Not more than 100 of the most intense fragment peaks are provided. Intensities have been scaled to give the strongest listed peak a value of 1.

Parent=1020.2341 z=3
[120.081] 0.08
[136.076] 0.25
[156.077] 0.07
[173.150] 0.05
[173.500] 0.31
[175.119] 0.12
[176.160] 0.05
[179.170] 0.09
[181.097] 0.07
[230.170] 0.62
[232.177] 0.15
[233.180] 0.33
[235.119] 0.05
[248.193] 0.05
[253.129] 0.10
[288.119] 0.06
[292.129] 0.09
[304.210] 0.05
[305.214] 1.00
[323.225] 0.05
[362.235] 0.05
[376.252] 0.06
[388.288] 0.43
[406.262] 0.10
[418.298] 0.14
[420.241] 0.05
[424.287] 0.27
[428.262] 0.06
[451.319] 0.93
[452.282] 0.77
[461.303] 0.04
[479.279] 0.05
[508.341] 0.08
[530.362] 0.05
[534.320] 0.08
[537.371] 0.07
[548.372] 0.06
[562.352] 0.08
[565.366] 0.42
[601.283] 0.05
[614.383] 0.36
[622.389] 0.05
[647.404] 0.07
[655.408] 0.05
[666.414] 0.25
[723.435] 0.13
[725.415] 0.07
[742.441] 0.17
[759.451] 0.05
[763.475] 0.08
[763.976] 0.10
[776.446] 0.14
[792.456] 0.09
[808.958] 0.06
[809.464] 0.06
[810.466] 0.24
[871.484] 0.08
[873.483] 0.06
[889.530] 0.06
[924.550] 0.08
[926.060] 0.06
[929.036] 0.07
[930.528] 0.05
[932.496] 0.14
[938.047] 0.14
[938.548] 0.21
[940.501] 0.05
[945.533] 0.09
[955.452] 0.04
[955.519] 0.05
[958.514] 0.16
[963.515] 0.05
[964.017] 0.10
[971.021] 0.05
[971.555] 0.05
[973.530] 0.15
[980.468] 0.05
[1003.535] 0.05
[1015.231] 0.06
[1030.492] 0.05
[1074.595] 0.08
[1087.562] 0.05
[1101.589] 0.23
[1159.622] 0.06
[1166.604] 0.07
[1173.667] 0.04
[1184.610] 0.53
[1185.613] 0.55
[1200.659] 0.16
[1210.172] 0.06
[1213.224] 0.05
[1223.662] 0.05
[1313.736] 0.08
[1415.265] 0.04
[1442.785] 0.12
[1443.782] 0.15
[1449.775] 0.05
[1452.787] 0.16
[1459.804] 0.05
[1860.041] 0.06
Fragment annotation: cleaved tag = 305.214; y1+ = 451.319; b1+ = 452.282; y7+ isotope = 1185.613; y7+ = 1184.610; b2+ = 565.366; y2+ = 614.383; a1+ = 424.287; b3+ = 666.414; immonium Y = 136.076; b5+ = 810.466; b7+ = 1101.589; b11++ isotope = 938.548; y3+ = 742.441; y5+ = 958.514; b8+ = 1200.659; b10+ isotope = 1443.782; b6+ = 973.530; b11++ = 938.047; b4+ = 723.435; b10+ = 1442.785; int. YQ = 292.129; b5-H2O+ = 792.456; a6+ = 945.533; b9+ = 1313.736; immonium F = 120.081; y4+ = 871.484; int. EK(+304.21) = 562.352; y7-H2O+ = 1166.604; a2+ = 537.371; y3-NH3+ = 725.415; b11-H2O++ = 929.036; y8++ isotope = 809.464; y9++ = 873.483; y8++ = 808.958; y14-H2O++ = 1159.622; y5-H2O+ = 940.501; int. K(+304.21)P = 530.362; b6-H2O+ = 955.519; y6+ = 1087.562
Candidate peptides: {"(+304.21)-FLTGSYQVLEK(+304.21)PESEQYK(+304.21)": "99%"}
Mods: a TMTpro tag on the N-terminus, a TMTpro tag on K11 and a TMTpro tag on K18
Calculated monoisotopic mass: 3057.6844 Da
Cleavages seen: 17 of 17
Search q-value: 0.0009
Precursor neutral mass: 3057.680 Da

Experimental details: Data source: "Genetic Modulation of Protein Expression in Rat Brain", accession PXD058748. Material from Rattus norvegicus was analysed. Sample details: material: whole brain. The proteins were cleaved with trypsin. Note that the data were acquired on Orbitrap Fusion with HCD fragmentation.